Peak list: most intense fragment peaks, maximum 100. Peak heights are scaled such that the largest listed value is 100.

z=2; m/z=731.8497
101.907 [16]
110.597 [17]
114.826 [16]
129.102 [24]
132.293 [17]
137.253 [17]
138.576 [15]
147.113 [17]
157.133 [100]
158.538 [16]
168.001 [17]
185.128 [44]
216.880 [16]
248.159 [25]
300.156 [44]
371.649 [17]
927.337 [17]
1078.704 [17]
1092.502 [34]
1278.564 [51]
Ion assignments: {"y1 +K": 147.11, "y2 +T": 248.16, "y9": 1092.50, "y11 +DA": 1278.56, "b2 +AL": 185.13, "b3 +D": 300.16, "y1-H2O": 129.10, "a2": 157.13}
Likeliest peptide: ALDADEEEDKVTK
Match confidence: probable
PTMs: none
Monoisotopic mass: 1461.6835 Da
Mass error: +0.9 ppm
Intensity explained: 63%
Protein's organism: Aspergillus brasiliensis
Observed mass: 1461.685 Da

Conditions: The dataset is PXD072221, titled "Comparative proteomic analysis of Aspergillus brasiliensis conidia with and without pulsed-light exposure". Sample source (organism): Aspergillus brasiliensis CBS 101740. Recorded for this sample: strain: CBS 101740; material: conidia; treatment: pulsed light; dose: 1.24 J/cm2. The protease used was trypsin. MS used: Q Exactive HF.